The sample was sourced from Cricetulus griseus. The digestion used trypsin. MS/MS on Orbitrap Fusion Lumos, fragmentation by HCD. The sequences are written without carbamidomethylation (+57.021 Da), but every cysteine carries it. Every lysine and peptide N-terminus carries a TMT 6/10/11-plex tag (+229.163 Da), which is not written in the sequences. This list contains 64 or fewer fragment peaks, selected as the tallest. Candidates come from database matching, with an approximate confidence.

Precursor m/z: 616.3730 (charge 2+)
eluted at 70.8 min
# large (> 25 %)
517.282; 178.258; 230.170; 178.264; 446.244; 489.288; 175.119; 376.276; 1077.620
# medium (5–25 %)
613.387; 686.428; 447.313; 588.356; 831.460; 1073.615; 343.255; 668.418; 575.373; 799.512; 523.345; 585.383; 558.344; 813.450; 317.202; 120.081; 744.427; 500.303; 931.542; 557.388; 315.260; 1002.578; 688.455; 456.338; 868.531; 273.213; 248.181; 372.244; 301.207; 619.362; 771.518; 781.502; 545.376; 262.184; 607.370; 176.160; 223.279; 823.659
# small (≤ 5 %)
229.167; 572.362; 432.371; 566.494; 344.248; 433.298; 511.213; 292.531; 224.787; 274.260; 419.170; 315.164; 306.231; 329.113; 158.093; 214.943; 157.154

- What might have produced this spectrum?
  AAAGLMSLLR (confident)

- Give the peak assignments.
    175.119 y1
  619.362 y5
  931.542 y9
  301.207 b1
  372.244 b2
  500.303 b4
  613.387 b5
  744.427 b6
  831.460 b7
  158.093 y1-17
  813.450 b7-18
  273.213 a1
  344.248 a2
  607.370 precursor-18^2
  230.170 whole tag